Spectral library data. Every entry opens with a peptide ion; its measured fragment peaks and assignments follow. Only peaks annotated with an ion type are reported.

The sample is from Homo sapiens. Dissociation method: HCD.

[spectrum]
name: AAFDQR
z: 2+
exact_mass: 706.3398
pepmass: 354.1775
#Peak m/z	norm. int.	Ion
115.087	300	a2
120.081	370	Imm-F
143.082	152	b2
157.109	20	y1-H2O
158.093	14	y1-NH3
175.119	70	y1
191.118	63	int(AF-CO)
219.113	11	int(AF)
235.108	20	int(FD-CO)
263.103	38	int(FD)
285.168	50	y2-H2O
286.151	106	y2-NH3
303.178	999	y2
401.178	19	y3-NH3
418.205	175	y3
548.247	15	y4-NH3
565.274	242	y4
636.311	60	y5
Confidence: 0.99

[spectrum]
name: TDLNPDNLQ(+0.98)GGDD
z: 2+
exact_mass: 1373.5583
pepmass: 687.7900
#Peak m/z	norm. int.	Ion
115.051	150	int(GG)
134.045	496	y1
145.062	90	int(GD-CO)
173.056	331	int(GD)
189.088	156	a2
200.140	130	int(LN-CO)
201.124	86	int(DL-CO)
212.104	87	int(NP)
213.088	134	int(PD)
215.139	88	int(LQ(+0.98)-CO)
217.083	733	b2
228.135	426	int(LN)
229.118	46	int(DL)
230.078	805	int(DN)
231.061	236	y2-H2O
243.135	102	int(LQ(+0.98))
249.073	999	y2
288.083	129	y3-H2O
302.173	47	a3
306.094	146	y3
327.130	685	int(NPD)
330.167	420	b3
343.163	130	int(DLN)
345.105	331	y4-H2O
357.178	121	int(NLQ(+0.98))
359.122	172	int(Q(+0.98)GGD)
363.116	590	y4
416.215	54	a4
426.200	109	b4-H2O
427.185	90	b4-NH3
440.215	362	int(DLNP)
444.210	614	b4
472.206	94	int(DNLQ(+0.98))
492.158	268	y5
524.236	99	b5-NH3
541.264	153	b5
569.261	486	int(PDNLQ(+0.98))
605.239	164	y6
626.277	87	int(PDNLQ(+0.98)G)
639.268	90	b6-NH3
656.292	112	b6
753.308	216	b7-NH3
770.332	231	b7
865.408	54	b8-H2O
866.397	159	b8-NH3
883.417	268	b8
913.354	164	y9-H2O
914.345	203	y9-NH3
931.368	606	y9
995.430	129	b9-NH3
1012.459	46	b9
Confidence: 0.99

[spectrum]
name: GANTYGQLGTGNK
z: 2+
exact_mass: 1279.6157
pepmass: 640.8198
#Peak m/z	norm. int.	Ion
129.067	145	b2
129.103	181	y1-H2O
136.077	76	Imm-Y
147.113	39	y1
186.088	35	int(AN)
188.104	45	int(NT-CO)
198.089	69	int(NT-H2O)
216.100	47	int(NT)
243.110	155	b3
318.180	85	y3
326.147	84	b4-H2O
344.157	84	b4
419.225	77	y4
476.250	368	y5
564.251	41	b6
567.785	76	y11-H2O^2
589.333	270	y6
632.315	53	precursor-NH3^2
756.402	74	y8-H2O
774.415	999	y8
937.477	550	y9
1038.529	175	y10
Confidence: 0.99

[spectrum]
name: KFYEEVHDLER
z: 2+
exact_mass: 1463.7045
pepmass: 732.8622
#Peak m/z	norm. int.	Ion
110.072	52	Imm-H
120.081	99	Imm-F
136.076	158	Imm-Y
175.120	658	y1
201.125	143	int(EV-CO)
229.120	116	int(EV)
258.163	136	b2-H2O
276.172	164	b2
417.245	450	y3
439.236	118	b3
532.275	163	y4
595.283	390	y9^2
668.819	196	y10^2
669.328	897	y5
697.305	169	b5
724.349	194	precursor-NH3^2
768.400	397	y6
897.445	235	y7
1026.487	413	y8
1189.557	999	y9
1336.615	387	y10
Confidence: 0.99

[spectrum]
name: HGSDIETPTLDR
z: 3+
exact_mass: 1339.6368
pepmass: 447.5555
#Peak m/z	norm. int.	Ion
110.072	257	Imm-H
158.093	34	y1-NH3
171.114	80	int(TP-CO)
175.120	343	y1
187.145	707	int(TL-CO)
195.089	175	b2
199.109	73	int(TP)
215.140	212	int(TL)
273.120	53	y2-NH3
282.120	51	b3
290.147	61	y2
301.170	488	y5^2
342.689	37	y6-H2O^2
351.694	43	y6^2
379.137	87	b4-H2O
386.204	35	y3-NH3
397.148	624	b4
403.232	224	y3
427.219	39	int(PTLD)
441.550	58	precursor-H2O^3
482.238	204	a5
486.267	42	y4-H2O
504.279	483	y4
510.233	602	b5
583.323	134	y5-H2O
584.312	70	y5-NH3
601.333	999	y5
611.281	83	a6
621.263	57	b6-H2O
639.276	549	b6
702.381	161	y6
722.310	78	b7-H2O
740.324	62	b7
813.416	56	y7-H2O
Confidence: 0.99

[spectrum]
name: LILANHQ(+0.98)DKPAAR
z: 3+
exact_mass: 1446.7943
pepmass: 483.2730
#Peak m/z	norm. int.	Ion
110.072	135	Imm-H
141.102	10	int(PA-CO)
157.134	53	int(LA-CO)
158.092	13	y1-NH3
169.097	29	int(PA)
175.119	204	y1
185.129	54	int(LA)
186.089	11	int(AN)
199.181	999	a2
207.627	12	y4^2
224.115	27	int(NH-CO)
227.176	260	b2
229.131	13	y2-NH3
239.114	17	int(HQ(+0.98)-CO)
240.135	16	int(PAA)
246.156	29	y2
252.110	80	int(NH)
267.109	61	int(HQ(+0.98))
299.171	16	int(LAN)
317.194	39	y3
323.146	31	int(ANH)
381.151	46	int(NHQ(+0.98))
382.137	47	int(HQ(+0.98)D)
397.221	41	y4-NH3
414.247	472	y4
436.230	57	int(LANH)
452.191	17	int(ANHQ(+0.98))
462.237	147	y8^2
496.178	38	int(NHQ(+0.98)D)
510.748	28	y9-NH3^2
519.263	80	y9^2
525.316	16	y5-NH3
542.342	602	y5
546.270	56	y10-NH3^2
554.781	115	y10^2
602.315	38	y11-H2O^2
602.812	78	y11-NH3^2
611.322	372	y11^2
657.368	274	y6
667.866	31	y12^2
768.398	45	y7-H2O
769.392	15	y7-NH3
786.412	232	y7
923.469	69	y8
1037.522	13	y9
Confidence: 0.99